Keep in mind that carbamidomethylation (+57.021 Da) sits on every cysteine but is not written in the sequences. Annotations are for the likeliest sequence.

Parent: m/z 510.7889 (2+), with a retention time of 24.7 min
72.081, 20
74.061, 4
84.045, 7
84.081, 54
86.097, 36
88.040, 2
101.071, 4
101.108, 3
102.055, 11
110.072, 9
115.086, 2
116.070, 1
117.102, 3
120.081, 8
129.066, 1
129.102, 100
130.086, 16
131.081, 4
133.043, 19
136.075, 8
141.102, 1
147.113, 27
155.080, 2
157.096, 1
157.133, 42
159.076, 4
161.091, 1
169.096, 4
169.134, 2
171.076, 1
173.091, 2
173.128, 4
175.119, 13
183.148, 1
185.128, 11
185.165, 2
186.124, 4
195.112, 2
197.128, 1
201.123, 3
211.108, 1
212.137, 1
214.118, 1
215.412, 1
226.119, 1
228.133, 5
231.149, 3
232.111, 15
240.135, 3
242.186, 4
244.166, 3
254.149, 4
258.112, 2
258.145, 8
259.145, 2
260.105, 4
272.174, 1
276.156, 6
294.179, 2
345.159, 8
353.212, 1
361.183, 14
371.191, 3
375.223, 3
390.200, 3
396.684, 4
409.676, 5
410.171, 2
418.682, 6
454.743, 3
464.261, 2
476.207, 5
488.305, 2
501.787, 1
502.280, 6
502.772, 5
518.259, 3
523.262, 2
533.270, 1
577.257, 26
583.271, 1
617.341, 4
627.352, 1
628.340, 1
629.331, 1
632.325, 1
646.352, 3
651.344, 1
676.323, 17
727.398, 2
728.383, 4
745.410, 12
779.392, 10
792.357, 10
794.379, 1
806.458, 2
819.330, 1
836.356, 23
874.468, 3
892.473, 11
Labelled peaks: 72.08 [Imm-V], 84.05 [Imm-E-H2O], 84.08 [Imm-K-NH3], 86.10 [Imm-L/I], 101.07 [Imm-Q], 101.11 [a1], 102.06 [Imm-E], 120.08 [Imm-F], 129.10 [y1-H2O], 130.09 [y1-NH3], 147.11 [y1], 258.15 [y2-H2O], 259.15 [b2-NH3], 276.16 [y2], 371.19 [QEL internal], 375.22 [y3], 488.31 [y4], 501.79 [parent-H2O++], 502.28 [parent-NH3++], 518.26 [FQEL internal], 533.27 [b4], 617.34 [y5], 628.34 [b5-H2O], 629.33 [b5-NH3], 646.35 [b5], 727.40 [y6-H2O], 728.38 [y6-NH3], 745.41 [b6], 874.47 [b7], 892.47 [y7]
Peptide matches:
1. KFQELVEK (high, 99%)
Chemical formula: C47H77N11O14
Calculated mass: 1019.5651 Da
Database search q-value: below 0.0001
Organism: Nasonia vitripennis
Measured neutral mass: 1019.563 Da

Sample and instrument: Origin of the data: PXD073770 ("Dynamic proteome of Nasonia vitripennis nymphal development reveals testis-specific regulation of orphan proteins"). Sample origin: Nasonia vitripennis. The peptides come from proteins digested with trypsin. MS/MS acquired on Q Exactive HF.